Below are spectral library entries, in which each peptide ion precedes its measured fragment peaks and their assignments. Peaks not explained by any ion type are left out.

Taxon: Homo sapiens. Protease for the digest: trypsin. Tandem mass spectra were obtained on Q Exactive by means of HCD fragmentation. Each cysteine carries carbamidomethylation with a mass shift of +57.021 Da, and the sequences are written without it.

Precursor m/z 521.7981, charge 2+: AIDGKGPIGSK
129.102	71	y1-H2O
130.086	24	y1-NH3
147.112	32	y1
157.133	99	a2
185.128	20	b2
186.123	9	internal-GK
234.144	6	y2
240.133	7	internal-IGS-H2O
258.144	4	internal-IGS
291.166	18	y3
300.155	8	b3
301.150	4	internal-DGK
372.223	14	y8++
420.730	4	y9-H2O++
429.737	32	y9++
486.278	11	y10++
501.302	12	y5
540.313	7	y6-H2O
558.323	46	y6
686.418	8	y7
743.439	34	y8
840.454	13	y9-H2O
858.465	100	y9
Certainty: very strong